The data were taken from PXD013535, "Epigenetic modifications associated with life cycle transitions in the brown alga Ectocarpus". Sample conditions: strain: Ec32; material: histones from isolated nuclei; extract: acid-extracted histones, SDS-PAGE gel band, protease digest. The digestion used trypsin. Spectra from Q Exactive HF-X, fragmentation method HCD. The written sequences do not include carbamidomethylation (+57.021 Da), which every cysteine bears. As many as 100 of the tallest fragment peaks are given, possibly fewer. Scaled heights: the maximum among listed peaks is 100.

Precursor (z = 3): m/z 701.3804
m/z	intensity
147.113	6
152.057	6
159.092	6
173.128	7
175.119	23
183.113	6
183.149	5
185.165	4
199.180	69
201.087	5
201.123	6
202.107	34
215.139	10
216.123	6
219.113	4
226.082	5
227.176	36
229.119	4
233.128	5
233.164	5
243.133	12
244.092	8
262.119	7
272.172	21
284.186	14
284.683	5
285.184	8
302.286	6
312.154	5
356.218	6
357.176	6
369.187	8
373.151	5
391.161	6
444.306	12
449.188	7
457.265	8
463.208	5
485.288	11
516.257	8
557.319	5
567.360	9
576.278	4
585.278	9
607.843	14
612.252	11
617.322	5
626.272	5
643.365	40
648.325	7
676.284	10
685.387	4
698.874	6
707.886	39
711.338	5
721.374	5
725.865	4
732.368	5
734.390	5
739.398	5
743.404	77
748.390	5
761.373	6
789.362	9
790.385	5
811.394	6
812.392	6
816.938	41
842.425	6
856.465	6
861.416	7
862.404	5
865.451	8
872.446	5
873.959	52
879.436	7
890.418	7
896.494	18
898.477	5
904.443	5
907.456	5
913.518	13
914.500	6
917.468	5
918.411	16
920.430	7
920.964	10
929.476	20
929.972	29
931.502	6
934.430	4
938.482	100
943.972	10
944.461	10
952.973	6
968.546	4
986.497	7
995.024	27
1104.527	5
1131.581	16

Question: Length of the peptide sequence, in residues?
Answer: Peptide length = 19 residues.

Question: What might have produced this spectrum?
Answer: ILENFAEATSLPLGSDLRR
Confidence: almost certain

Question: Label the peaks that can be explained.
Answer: 175.119 (y1+) | 444.306 (y3+) | 913.518 (y8+) | 457.265 (y8++) | 557.319 (y10++) | 607.843 (y11++) | 643.365 (y12++) | 707.886 (y13++) | 743.404 (y14++) | 816.938 (y15++) | 873.959 (y16++) | 938.482 (y17++) | 995.024 (y18++) | 227.176 (b2+) | 356.218 (b3+) | 896.494 (y8-NH3+) | 698.874 (y13-H2O++) | 865.451 (y16-NH3++) | 929.476 (y17-H2O++) | 929.972 (y17-NH3++) | 199.180 (a2+) | 173.128 (internal-SL-CO) | 183.113 (internal-SL-H2O) | 201.087 (internal-AE) | 201.123 (internal-SL) | 215.139 (internal-LE-CO) | 219.113 (internal-FA) | 226.082 (internal-EN-H2O) | 229.119 (internal-DL) | 243.133 (internal-LE) | 244.092 (internal-EN) | 262.119 (internal-NF) | 357.176 (internal-LEN) | 373.151 (internal-ENF-H2O) | 391.161 (internal-ENF)

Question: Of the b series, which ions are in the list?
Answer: b2 and b3.